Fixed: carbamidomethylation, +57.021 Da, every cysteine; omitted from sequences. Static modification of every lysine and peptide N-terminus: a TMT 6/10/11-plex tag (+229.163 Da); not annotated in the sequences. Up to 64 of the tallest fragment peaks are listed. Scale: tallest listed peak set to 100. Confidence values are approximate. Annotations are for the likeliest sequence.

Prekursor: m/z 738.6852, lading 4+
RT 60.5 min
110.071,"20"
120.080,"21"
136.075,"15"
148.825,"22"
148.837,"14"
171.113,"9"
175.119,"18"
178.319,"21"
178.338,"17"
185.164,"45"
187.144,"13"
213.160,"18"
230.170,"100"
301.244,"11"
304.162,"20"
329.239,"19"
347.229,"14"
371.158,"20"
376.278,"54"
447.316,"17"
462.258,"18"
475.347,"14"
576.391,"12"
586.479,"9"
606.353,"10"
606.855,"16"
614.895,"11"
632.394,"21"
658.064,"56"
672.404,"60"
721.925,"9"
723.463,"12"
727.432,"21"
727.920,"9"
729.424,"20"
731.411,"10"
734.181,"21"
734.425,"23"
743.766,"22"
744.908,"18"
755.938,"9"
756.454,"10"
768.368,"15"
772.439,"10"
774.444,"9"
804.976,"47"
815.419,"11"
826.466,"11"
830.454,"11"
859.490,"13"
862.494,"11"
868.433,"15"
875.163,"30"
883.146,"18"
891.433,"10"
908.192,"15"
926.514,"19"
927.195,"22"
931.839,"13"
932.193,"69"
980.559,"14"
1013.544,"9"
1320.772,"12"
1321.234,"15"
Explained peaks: 230.170 cleaved tag; 672.404 b(9)²⁺; 658.064 b(13)³⁺; 376.278 y(1); 804.976 y(10)²⁺; 875.163 y(18)³⁺; 734.425 p-NH3⁴⁺; 743.766 b(15)³⁺; 727.432 y(13)³⁺; 120.080 F immonium; 734.181 p-H2O⁴⁺; 329.239 b(1); 980.559 y(6); 475.347 y(2); 859.490 b(18)³⁺; 576.391 y(3); 723.463 y(4); 826.466 b(17)³⁺; 614.895 b(8)²⁺; 301.244 a(1); 862.494 y(11)²⁺; 772.439 b(6); 721.925 b(10)²⁺
Sequences that fit:
- VSGLGEKVDVGKDQEFTVK (99%)
Theoretical neutral mass: 2950.7151 Da; Precursor error: -1.1 ppm; Matched intensity: 46%; Bonds covered: 10 of 18; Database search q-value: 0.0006; Taxon: Homo sapiens; Neutral mass: 2950.712 Da; Residues the ladder does not order: S2-E6, K7-V8, G11-D13, Q14-E15

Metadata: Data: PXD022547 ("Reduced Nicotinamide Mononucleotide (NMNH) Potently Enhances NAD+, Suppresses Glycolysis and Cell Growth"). The material is from Homo sapiens. The sample: material: cultured cells. The enzyme used for digestion was trypsin. The measurements used Orbitrap Fusion Lumos as the mass spectrometer and HCD for fragmentation.